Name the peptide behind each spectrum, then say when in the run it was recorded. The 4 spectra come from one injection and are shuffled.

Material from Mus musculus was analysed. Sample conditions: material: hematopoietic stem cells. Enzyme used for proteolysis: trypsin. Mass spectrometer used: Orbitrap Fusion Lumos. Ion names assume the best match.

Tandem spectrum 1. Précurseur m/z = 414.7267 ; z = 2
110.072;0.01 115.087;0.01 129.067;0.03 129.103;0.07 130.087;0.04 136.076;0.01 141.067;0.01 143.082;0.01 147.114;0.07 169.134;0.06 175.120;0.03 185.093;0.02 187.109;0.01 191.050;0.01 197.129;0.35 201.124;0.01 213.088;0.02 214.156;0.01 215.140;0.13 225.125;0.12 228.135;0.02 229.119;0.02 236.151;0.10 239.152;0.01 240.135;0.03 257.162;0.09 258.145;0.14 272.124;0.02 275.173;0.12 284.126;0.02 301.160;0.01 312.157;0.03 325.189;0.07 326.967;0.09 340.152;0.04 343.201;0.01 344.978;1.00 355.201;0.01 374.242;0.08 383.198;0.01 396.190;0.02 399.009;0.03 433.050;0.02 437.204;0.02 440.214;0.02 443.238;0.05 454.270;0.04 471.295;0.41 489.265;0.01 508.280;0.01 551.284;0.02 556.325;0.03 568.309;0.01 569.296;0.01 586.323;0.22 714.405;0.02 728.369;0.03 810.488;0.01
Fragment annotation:
147.114	y1
275.173	y2
374.242	y3
471.295	y4
236.151	y4++
586.323	y5
129.103	y1-H2O
130.087	y1-NH3
257.162	y2-H2O
258.145	y2-NH3
454.270	y4-NH3
568.309	y5-H2O
569.296	y5-NH3
225.125	b2-H2O
340.152	b3-H2O
437.204	b4-H2O
215.140	a2
312.157	internal-DPV
325.189	internal-PVQ
440.214	internal-DPVQ
Sequence: ELDPVQK [high]
Recorded at 24.8 min

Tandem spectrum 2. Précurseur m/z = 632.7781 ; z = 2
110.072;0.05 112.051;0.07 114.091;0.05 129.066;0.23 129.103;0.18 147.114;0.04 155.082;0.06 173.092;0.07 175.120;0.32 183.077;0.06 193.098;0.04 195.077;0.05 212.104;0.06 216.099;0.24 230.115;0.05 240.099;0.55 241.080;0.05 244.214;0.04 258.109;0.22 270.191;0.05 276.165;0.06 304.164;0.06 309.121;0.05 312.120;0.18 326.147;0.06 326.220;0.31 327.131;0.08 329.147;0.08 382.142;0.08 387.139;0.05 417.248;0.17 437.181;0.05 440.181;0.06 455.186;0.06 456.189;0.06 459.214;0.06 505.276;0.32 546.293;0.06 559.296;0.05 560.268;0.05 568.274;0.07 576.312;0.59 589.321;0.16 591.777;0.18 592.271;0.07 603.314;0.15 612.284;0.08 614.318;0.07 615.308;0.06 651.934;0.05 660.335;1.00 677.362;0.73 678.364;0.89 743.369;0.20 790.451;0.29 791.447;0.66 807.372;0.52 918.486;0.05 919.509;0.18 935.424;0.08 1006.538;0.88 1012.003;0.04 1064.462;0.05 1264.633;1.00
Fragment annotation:
175.120	y1
304.164	y2
417.248	y3
546.293	y4
603.314	y5
660.335	y6
807.372	y7
935.424	y8
743.369	y7-CH4SO
459.214	y8-H2O++
183.077	b2-H2O
312.120	b3-H2O
440.181	b4-H2O
173.092	a2
329.147	internal-AEQ
Sequence: EAEQM(ox)GGELER [high]
Recorded at 22.8 min

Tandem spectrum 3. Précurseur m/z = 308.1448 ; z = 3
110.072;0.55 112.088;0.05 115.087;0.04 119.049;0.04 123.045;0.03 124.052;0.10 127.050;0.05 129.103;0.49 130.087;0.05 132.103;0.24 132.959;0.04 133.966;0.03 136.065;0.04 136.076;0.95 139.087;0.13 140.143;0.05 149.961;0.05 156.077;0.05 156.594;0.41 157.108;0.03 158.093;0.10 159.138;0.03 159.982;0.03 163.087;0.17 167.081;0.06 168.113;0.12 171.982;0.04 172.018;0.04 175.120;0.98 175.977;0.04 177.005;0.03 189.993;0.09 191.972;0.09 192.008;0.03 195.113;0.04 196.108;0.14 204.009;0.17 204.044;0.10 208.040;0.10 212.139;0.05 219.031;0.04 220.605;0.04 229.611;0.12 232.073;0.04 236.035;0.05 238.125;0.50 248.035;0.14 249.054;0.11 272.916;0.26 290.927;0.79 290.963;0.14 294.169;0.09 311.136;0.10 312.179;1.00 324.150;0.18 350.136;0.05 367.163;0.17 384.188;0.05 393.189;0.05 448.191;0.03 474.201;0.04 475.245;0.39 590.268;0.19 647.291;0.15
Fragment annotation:
175.120	y1
312.179	y2
156.594	y2++
475.245	y3
238.125	y3++
590.268	y4
647.291	y5
324.150	y5++
167.081	b3++
448.191	b4
157.108	y1-H2O
158.093	y1-NH3
294.169	y2-H2O
229.611	y3-NH3++
212.139	b2-CH4SO
384.188	b4-CH4SO
110.072	immonium H
112.088	immonium R-NH3
136.076	immonium Y
Sequence: M(ox)KGDYHR [high]
Recorded at 15.6 min

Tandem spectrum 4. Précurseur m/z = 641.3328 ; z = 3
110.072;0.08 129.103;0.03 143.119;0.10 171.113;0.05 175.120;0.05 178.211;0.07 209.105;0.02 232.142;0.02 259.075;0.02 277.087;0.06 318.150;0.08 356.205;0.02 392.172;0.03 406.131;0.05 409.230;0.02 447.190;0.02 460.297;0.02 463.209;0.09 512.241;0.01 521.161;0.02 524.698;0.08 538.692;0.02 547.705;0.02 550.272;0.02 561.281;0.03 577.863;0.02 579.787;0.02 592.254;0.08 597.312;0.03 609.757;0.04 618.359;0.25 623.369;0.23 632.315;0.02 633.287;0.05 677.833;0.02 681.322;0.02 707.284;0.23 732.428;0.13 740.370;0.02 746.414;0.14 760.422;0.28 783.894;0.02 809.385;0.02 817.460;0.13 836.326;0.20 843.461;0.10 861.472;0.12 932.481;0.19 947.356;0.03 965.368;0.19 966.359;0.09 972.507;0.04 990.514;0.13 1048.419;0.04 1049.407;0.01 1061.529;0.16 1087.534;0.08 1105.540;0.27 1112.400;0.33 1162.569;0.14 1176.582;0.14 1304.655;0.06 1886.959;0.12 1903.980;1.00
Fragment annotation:
175.120	y1
618.359	y6
746.414	y7
817.460	y8
409.230	y8++
932.481	y9
1061.529	y10
1162.569	y11
783.894	y15++
356.205	b3
623.369	b6
760.422	b7
861.472	b8
990.514	b9
1105.540	b10
1176.582	b11
1304.655	b12
681.322	b13++
843.461	b8-H2O
972.507	b9-H2O
1087.534	b10-H2O
579.787	b11-H2O++
809.385	b16-NH3++
732.428	a7
143.119	internal-VA-CO
171.113	internal-VA
209.105	internal-AH
110.072	immonium H
Sequence: AQRPVAHTEDAQGTTALR [high]
Recorded at 24.2 min